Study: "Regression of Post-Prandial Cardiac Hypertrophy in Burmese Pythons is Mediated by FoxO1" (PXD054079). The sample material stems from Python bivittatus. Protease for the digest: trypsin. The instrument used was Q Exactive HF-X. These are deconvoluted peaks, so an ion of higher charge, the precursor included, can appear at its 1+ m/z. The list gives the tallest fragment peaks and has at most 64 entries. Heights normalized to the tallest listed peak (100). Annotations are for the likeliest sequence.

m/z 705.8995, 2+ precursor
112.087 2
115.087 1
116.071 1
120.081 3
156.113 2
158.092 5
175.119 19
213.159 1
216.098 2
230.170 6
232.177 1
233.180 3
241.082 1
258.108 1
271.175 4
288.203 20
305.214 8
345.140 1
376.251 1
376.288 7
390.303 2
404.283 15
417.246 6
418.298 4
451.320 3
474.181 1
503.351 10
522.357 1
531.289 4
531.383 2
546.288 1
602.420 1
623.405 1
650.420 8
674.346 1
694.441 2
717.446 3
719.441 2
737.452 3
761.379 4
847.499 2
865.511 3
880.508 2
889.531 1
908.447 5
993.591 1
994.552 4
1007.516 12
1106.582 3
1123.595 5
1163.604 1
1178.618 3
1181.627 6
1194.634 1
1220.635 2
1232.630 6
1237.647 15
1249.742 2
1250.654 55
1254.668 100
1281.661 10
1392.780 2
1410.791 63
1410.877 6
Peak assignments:
175.119	y1
288.203	y2
417.246	y3
546.288	y4
674.346	y5
761.379	y6
908.447	y7
1007.516	y8
404.283	b1
503.351	b2
650.420	b3
737.452	b4
865.511	b5
994.552	b6
1123.595	b7
158.092	y1-NH3
271.175	y2-NH3
719.441	b4-H2O
847.499	b5-H2O
376.288	a1
1410.791	parent
345.140	internal SQE
474.181	internal SQEE
112.087	Imm-R-NH3
120.081	Imm-F
305.214	whole tag
Top hit: (+304.21)-VVFSQEELR [99%]
Chemical formula: C57[13C]7H104N14[15N]2O19
Theoretical neutral mass: 1409.7839 Da
Precursor error: +0.4 ppm
Intensity explained: 45%
Backbone bonds with an ion: 8 of 8
Protein match: L-methionine (R)-S-oxide reductase (LOC103063984, A0A9F2R672)
Observed mass: 1409.784 Da
Residues whose order the peaks leave open: none